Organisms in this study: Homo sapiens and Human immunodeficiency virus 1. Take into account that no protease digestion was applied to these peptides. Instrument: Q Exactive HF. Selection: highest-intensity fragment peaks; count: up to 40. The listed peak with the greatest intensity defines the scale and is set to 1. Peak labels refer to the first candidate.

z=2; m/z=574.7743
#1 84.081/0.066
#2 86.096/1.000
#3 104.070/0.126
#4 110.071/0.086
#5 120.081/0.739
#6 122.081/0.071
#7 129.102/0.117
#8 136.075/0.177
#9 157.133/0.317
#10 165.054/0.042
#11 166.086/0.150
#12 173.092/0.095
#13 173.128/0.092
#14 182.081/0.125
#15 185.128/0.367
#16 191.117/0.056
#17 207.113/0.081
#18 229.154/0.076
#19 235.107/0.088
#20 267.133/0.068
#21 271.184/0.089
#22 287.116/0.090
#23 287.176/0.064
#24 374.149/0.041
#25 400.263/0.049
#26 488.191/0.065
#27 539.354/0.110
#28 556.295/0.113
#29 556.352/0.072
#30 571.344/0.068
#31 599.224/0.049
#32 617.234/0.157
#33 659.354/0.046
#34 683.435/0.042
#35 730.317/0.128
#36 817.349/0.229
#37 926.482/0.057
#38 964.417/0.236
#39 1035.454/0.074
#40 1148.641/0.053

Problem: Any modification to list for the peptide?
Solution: Modifications to report: none.

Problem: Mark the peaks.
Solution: 86.096 imm L/I | 110.071 imm H | 120.081 imm F | 157.133 a2 | 185.128 b2 | 207.113 internal-FS-CO | 235.107 internal-FS | 287.116 y2 | 374.149 y3 | 488.191 y4 | 599.224 y5-H2O | 617.234 y5 | 730.317 y6 | 817.349 y7 | 964.417 y8 | 1035.454 y9

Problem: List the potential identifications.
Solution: IAFSIENSHM 99%